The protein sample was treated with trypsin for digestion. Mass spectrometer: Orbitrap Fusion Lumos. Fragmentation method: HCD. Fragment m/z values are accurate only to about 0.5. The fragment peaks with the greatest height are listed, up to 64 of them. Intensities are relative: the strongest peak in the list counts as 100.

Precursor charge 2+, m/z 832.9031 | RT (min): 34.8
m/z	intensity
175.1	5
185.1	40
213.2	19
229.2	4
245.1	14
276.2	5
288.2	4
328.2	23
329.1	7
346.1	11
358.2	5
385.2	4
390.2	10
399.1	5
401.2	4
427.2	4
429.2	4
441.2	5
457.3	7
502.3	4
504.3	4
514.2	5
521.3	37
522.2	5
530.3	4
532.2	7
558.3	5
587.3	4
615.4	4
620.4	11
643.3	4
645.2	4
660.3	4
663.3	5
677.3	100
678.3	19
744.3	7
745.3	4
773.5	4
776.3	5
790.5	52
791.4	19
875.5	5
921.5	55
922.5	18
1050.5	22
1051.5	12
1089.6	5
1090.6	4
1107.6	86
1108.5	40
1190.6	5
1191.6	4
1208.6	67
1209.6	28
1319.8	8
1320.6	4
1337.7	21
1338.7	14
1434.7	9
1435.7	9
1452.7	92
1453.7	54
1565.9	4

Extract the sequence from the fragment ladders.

Neutral precursor mass: 1663.792 Da, from m/z 832.9031 at charge 2+.

y-ion series, C-terminus onward, starting at 19.018 (water plus a proton):
y1 175.1: +156.1 = R
y2 276.2: +101.1 = T
y3 390.2: +114.0 = N
y4 521.3: +131.1 = M
y5 620.4: +99.1 = V
y6 677.3: +56.9 = G
y7 790.5: +113.2 = L/I
y8 921.5: +131.0 = M
y9 1050.5: +129.0 = E
y10 1107.6: +57.1 = G
y11 1208.6: +101.0 = T
y12 1337.7: +129.1 = E
y13 1452.7: +115.0 = D
y14 1565.9: +113.2 = L/I
From the last y ion to the intact peptide (MH+): 98.9 = V

b series, read from the N-terminus, beginning at a proton (1.007):
b2 213.2: +212.2 = a mass that would fit D + P, or L/I + V
b3 328.2: +115.0 = D
b4 457.3: +129.1 = E
b5 558.3: +101.0 = T
b6 615.4: +57.1 = G
b7 744.3: +128.9 = E
b8 875.5: +131.2 = M

VIDETGEMLGVMNTR is the matched peptide, and its calculated mass is 1663.791 Da. Note that the steps do not separate L from I.

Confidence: confident
Peak identities: 175.1 y1, 276.2 y2, 390.2 y3, 521.3 y4, 620.4 y5, 677.3 y6, 790.5 y7, 921.5 y8, 1050.5 y9, 1107.6 y10, 1208.6 y11, 1337.7 y12, 1452.7 y13, 1565.9 y14, 213.2 b2, 328.2 b3, 457.3 b4, 558.3 b5, 615.4 b6, 744.3 b7, 875.5 b8, 504.3 y4-NH3, 773.5 y7-NH3, 1089.6 y10-H2O, 1190.6 y11-H2O, 1319.8 y12-H2O, 1434.7 y13-H2O, 185.1 a2, 429.2 a4, 530.3 a5, 587.3 a6, 522.2 y4 isotope, 678.3 y6 isotope, 745.3 b7 isotope, 791.4 y7 isotope, 922.5 y8 isotope, 1051.5 y9 isotope, 1108.5 y10 isotope, 1209.6 y11 isotope, 1338.7 y12 isotope, 1453.7 y13 isotope